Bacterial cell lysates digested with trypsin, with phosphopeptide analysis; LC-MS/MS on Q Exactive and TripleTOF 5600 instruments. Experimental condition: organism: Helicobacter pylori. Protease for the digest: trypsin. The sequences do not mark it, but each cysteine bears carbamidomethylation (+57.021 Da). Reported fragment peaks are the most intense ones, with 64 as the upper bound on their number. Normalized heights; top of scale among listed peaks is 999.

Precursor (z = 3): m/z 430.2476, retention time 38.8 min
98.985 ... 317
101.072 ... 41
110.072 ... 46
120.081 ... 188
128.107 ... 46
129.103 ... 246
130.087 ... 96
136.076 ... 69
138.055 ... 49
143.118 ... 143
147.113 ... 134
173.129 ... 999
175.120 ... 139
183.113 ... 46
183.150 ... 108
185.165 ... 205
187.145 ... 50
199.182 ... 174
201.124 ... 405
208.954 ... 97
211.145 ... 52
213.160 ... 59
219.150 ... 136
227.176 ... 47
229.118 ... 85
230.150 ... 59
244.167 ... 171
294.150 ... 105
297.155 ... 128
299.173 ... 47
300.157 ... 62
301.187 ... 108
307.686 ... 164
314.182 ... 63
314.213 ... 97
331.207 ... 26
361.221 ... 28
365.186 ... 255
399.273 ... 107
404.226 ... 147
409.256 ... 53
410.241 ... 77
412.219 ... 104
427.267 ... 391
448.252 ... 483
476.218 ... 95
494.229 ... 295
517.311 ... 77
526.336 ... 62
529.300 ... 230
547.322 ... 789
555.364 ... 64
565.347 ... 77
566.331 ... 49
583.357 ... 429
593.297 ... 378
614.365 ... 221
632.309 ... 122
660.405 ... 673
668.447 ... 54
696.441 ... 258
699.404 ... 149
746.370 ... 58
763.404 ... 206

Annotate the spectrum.
y1 147.113, y2 294.150, y3 365.186, y4 494.229, y5 593.297, y5^2 297.155, y7 763.404, b3 314.182, b4 427.267, b5 526.336, b6 583.357, b7 696.441, y1-H2O 129.103, y1-NH3 130.087, y2-CH4SO 230.150, y3-CH4SO 301.187, y4-H2O 476.218, y5-CH4SO 529.300, y7-CH4SO 699.404, y7-NH3 746.370, b4-H2O 409.256, b4-NH3 410.241, b6-H2O 565.347, b6-NH3 566.331, a4 399.273, a6 555.364, a7 668.447, internal GQI 299.173, internal VEA 300.157, immonium Q 101.072

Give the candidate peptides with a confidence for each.
KGQIVGIVEAM(ox)K
Certainty: confident, 99%

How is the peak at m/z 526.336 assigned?
It is b5 at m/z 526.336: the first 5 residues (KGQIV), charge 1+.

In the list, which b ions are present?
b3, b4, b5, b6 and b7.

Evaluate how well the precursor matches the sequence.
Calculated m/z: 430.2480; error: -0.8 ppm.

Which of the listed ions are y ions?
y1, y2, y3, y4, y5 and y7.